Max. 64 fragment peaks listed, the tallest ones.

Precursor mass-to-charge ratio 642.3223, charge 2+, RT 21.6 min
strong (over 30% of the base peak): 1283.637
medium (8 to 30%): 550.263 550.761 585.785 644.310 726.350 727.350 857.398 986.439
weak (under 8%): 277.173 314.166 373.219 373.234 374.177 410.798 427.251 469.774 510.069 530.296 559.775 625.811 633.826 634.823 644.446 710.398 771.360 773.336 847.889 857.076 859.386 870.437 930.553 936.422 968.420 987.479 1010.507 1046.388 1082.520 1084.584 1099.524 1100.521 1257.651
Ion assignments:
373.219 y3
726.350 y6
857.398 y7
986.439 y8
1099.524 y9
550.263 y9++
585.785 y10++
427.251 b4
968.420 y8-H2O
1283.637 prec
374.177 internal LEM
1100.521 y9 isotope
Best hit: LALEMSEHPTR
Reliability: confident
Other possibilities: none
Mods: none; Formula: C54H90N16O18S; Monoisotopic mass: 1282.6340 Da; Intensity explained: 59%; Bond coverage: 6 of 10; Protein: Magnesium and cobalt efflux protein corC-like protein (CCNA_00369, A0A0H3C5Q3); Organism: Caulobacter vibrioides; Observed mass: 1282.630 Da

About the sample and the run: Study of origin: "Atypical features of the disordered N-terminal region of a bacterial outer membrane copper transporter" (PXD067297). Sample species: Caulobacter vibrioides NA1000. Recorded for this sample: strain: NA1000; medium: PYE. Enzyme used for proteolysis: trypsin. Instrument used: timsTOF Pro.